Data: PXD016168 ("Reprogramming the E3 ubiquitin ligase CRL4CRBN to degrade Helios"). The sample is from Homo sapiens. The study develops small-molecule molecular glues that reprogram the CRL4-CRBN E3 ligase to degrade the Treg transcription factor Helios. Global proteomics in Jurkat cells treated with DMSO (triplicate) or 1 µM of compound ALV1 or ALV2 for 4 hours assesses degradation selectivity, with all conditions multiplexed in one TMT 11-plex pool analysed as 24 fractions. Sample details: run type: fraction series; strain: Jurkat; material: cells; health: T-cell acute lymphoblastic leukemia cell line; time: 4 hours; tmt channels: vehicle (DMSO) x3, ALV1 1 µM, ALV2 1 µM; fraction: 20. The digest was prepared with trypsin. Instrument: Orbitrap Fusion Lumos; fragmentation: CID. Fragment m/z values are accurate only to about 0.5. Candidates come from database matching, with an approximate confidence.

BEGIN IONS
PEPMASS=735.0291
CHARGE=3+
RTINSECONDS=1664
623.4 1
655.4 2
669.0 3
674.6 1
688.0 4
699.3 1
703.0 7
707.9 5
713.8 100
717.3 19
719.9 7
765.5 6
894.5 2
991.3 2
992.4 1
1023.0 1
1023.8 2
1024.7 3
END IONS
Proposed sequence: [TMT6plex]-SYGIDENGRDENTM[Oxidation]K[TMT6plex]
Reliability: tentative, 60%
Competing matches: another sequence or form (tentative, 40%)
Ions assigned:
| m/z | ion |
|---|---|
| 655.4 | y9(2+) |
| 719.9 | y10(2+) |
| 765.5 | b5 |
| 669.0 | b10(2+) |